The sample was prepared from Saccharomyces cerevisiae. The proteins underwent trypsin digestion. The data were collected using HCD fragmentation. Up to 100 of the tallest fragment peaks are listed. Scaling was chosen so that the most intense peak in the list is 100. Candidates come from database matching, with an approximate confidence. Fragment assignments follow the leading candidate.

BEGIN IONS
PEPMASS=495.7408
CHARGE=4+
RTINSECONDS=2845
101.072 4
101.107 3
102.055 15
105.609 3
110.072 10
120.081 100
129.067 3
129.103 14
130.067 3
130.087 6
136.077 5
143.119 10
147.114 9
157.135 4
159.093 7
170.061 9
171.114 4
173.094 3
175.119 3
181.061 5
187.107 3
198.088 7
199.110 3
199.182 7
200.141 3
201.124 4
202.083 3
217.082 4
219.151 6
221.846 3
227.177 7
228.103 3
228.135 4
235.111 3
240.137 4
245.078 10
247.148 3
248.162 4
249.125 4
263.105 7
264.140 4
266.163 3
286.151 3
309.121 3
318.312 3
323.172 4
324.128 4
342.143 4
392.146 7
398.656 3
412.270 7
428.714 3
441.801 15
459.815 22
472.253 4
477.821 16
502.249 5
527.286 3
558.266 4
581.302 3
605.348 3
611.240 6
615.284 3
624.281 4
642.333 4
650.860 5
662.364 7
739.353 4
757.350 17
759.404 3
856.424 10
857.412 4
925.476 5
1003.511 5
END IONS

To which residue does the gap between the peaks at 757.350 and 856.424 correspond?
Peak-to-peak difference 99.074; matches valine (V), residue mass 99.068.

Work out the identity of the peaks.
* 147.114 = y1
* 412.270 = y3
* 757.350 = y6
* 856.424 = y7
* 428.714 = y7^2+
* 502.249 = y8^2+
* 624.281 = y10^2+
* 227.177 = b2
* 129.103 = y1-18
* 130.087 = y1-17
* 615.284 = y10-18^2+
* 199.182 = a2
* 392.146 = internal FDE
* 101.107 = imm K
* 102.055 = imm E
* 110.072 = imm H
* 120.081 = imm F

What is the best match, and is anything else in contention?
* ILNSSAFDEFVDDDHKK: near certain